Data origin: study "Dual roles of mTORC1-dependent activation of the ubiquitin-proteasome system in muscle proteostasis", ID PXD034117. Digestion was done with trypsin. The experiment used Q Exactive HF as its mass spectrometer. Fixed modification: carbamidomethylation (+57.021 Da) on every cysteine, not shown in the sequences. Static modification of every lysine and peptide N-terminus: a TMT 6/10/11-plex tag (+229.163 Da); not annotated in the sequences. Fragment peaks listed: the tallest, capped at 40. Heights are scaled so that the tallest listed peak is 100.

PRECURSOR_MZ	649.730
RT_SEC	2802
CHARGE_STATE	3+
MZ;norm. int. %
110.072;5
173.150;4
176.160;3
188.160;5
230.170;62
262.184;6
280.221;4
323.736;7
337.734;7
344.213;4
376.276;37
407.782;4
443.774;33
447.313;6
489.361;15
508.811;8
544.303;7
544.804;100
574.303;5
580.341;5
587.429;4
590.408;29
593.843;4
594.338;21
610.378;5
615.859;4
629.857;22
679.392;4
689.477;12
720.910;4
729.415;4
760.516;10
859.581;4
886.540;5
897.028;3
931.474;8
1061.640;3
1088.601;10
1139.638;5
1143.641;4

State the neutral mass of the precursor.
Neutral mass: 1946.168 Da; formula: (m/z − 1.00728) × 3.

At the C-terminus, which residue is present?
Lysine, K.

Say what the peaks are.
* 376.276 = y1
* 489.361 = y2
* 590.408 = y3
* 689.477 = y4
* 760.516 = y5
* 859.581 = y6
* 1061.640 = y8
* 587.429 = b1
* 337.734 = b2++
* 886.540 = b4
* 443.774 = b4++
* 1088.601 = b6
* 544.804 = b6++
* 594.338 = b7++
* 629.857 = b8++
* 679.392 = b9++
* 720.910 = b10-H2O++
* 230.170 = cleaved tag

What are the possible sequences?
KSPDSDVAVTLK
ID confidence: near certain, 99%
Other possibilities: none

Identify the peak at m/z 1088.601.
m/z 1088.601 is identified as b6, representing the first 6 residues (KSPDSD), charge 1+.

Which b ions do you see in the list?
b1, b2, b4, b6, b7, b8 and b9.

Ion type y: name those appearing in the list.
y1, y2, y3, y4, y5, y6 and y8.